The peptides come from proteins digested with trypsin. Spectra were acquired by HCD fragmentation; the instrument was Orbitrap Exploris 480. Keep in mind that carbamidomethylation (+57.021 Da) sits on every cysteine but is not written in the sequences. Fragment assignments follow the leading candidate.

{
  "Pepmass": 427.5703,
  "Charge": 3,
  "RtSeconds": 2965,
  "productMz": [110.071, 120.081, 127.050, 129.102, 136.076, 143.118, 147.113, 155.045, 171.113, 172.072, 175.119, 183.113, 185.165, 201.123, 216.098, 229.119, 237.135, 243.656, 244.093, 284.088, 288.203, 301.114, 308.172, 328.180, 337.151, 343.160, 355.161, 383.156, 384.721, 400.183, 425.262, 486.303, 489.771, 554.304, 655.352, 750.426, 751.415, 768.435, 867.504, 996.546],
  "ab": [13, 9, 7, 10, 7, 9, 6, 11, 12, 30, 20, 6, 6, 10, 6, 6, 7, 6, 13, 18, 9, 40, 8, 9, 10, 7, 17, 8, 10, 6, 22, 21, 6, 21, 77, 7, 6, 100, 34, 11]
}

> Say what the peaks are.
- 175.119: y1 +R
- 288.203: y2 +I
- 425.262: y3 +H
- 554.304: y4 +E
- 655.352: y5 +T
- 328.180: y5(2+)
- 768.435: y6 +L
- 384.721: y6(2+)
- 867.504: y7 +V
- 996.546: y8 +E
- 171.113: b2 +IG
- 750.426: y6-18
- 751.415: y6-17
- 489.771: y8-18(2+)
- 143.118: a2
- 172.072: internal GN
- 201.123: internal EV-28
- 216.098: internal NE-28
- 229.119: internal EV
- 244.093: internal NE
- 301.114: internal GNE
- 343.160: internal NEV
- 400.183: internal GNEV
- 110.071: imm(H)

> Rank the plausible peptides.
1) IGNEVLTEHIR [confident, 99%]

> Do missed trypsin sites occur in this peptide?
None.

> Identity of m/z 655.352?
Peak m/z 655.352 -> y5: the last 5 residues (TEHIR), charge 1+.